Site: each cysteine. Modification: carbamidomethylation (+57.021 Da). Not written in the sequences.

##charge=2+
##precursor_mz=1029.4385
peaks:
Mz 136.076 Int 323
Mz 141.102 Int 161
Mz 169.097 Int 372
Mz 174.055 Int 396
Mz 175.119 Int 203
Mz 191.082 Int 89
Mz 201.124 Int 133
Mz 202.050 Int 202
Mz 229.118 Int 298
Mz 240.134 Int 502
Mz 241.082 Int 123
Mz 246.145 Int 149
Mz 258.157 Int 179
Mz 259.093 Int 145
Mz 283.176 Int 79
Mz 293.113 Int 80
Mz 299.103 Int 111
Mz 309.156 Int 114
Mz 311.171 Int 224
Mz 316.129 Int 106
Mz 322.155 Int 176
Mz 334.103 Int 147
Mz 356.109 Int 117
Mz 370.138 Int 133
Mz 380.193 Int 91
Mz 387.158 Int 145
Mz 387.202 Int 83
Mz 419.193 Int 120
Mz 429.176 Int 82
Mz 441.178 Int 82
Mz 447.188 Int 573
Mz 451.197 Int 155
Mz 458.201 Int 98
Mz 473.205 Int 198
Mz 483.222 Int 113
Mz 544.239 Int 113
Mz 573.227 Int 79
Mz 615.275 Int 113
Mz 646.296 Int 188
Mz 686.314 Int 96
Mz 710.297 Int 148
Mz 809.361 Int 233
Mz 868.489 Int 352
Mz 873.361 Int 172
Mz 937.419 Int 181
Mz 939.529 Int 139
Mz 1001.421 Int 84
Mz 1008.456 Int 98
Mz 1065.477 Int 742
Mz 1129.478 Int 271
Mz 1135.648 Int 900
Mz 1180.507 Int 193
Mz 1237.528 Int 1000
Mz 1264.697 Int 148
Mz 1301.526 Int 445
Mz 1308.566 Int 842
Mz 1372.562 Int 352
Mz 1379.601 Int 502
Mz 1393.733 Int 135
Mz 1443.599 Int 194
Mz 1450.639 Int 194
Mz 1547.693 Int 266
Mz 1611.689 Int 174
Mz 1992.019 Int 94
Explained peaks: y1 +R at 175.119, y2 +M(ox) at 322.155, y3 +E at 451.197, y5 +CV at 710.297, y6 +Y at 873.361, y7 +Q at 1001.421, y9 +GA at 1129.478, y11 +GD at 1301.526, y12 +A at 1372.562, y13 +A at 1443.599, y15 +PA at 1611.689, b2 +LD at 229.118, b3 +W(diox) at 447.188, b4 +P at 544.239, b5 +A at 615.275, b6 +A at 686.314, y2-CH4SO at 258.157, y5-CH4SO at 646.296, y6-CH4SO at 809.361, y7-CH4SO at 937.419, y8-CH4SO at 1008.456, y9-CH4SO at 1065.477, y10-CH4SO at 1180.507, y11-CH4SO at 1237.528, y12-CH4SO at 1308.566, y13-CH4SO at 1379.601, y14-CH4SO at 1450.639, y15-CH4SO at 1547.693, b3-H2O at 429.176, a2 at 201.124, a3 at 419.193, internal-PAA at 240.134, internal-PAAA at 311.171, internal-W(diox)PAA at 458.201, internal-PAAAGD at 483.222, imm. Y at 136.076
Suggested sequence: LDW(diox)PAAAGDGAQYCVEM(ox)R, probable, 90%
Monoisotopic mass: 2056.8619 Da; Mass error: +0.3 ppm; Order not fixed by the main ion series: L1-D2, G8-D9, G10-A11, C14-V15

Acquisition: Species in the dataset: Spodoptera frugiperda and Trichoplusia ni. Sample conditions: strain: Sf21; material: cells; extract: tryptic peptides, high pH reversed-phase prefractionated; method: MaxQuant Andromeda peak list, HCD FTMS. Digestion: trypsin. These are deconvoluted peaks, so an ion of higher charge, the precursor included, can appear at its 1+ m/z.